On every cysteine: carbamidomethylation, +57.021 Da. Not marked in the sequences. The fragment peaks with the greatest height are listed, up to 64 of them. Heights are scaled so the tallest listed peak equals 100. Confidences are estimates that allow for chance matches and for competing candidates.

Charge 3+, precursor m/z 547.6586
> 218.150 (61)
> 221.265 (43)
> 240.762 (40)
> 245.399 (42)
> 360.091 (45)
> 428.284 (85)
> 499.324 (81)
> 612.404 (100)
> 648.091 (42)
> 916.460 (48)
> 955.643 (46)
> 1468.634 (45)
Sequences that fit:
* FVKPLDSELIAPLAK	0.90
Mods: none | Molecular formula: C78H129N17O21 | Precursor mass error: -0.6 ppm | Bonds covered: 5 of 14 | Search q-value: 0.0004
Fragment matches: 218.15 -> y2, 428.28 -> y4, 499.32 -> y5, 612.40 -> y6, 916.46 -> b8

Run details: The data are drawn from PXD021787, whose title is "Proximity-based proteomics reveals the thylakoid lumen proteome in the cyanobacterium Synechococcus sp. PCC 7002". The study covers Synechococcus sp. and Picosynechococcus sp. PCC 7002. In vivo biotin-phenol/H2O2 labelling, bead-beating lysis in RIPA buffer, streptavidin bead enrichment, on-bead trypsin digestion, STAGE-tip desalting; nanoLC on BEH C18 with a 160 min gradient, Q Exactive HF-X top-12 DDA; MaxQuant LFQ. Protease for the digest: trypsin. The instrument was Q Exactive HF-X. Charge deconvolution was applied to those fragments whose charge was readable.